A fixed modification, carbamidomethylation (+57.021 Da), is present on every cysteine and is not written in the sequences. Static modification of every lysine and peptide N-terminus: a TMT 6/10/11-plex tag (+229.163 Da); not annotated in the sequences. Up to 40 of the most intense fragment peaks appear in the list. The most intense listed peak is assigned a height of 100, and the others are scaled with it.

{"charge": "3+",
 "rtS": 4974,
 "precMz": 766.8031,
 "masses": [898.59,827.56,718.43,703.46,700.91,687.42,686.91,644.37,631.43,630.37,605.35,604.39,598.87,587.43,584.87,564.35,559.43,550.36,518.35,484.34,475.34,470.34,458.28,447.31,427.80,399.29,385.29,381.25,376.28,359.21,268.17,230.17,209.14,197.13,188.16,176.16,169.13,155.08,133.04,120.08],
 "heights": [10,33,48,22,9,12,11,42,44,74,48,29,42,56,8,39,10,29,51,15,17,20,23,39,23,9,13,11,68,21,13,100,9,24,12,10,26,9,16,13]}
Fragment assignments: y1 = 376.28; y2 = 447.31; y3 = 518.35; y4 = 631.43; y6 = 827.56; y7 = 898.59; b1 = 587.43; b3^2 = 399.29; b4^2 = 427.80; b5^2 = 484.34; b6^2 = 564.35; b7^2 = 644.37; b8^2 = 700.91; a1 = 559.43; int(PV-CO) = 169.13; int(PV) = 197.13; int(PIG) = 268.17; int(PIGL) = 381.25; immonium C(cam) = 133.04; cleaved tag = 230.17
Proposed peptides:
1) KPIGLCCIAPVLAAK	confident
Theoretical neutral mass: 2297.3936 Da
Precursor error: -2.7 ppm
Share of listed intensity explained: 58%
From protein: Glutamine amidotransferase-like class 1 domain-containing protein 3, mitochondrial (Gatd3, Q9D172)
Species: Mus musculus
Measured neutral mass: 2297.387 Da

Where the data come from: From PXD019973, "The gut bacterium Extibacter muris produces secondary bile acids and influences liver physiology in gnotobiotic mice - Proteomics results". Sample organism: Mus musculus. Experimental condition: material: liver. The protease here was trypsin. What were the spectra measured on? Q Exactive HF.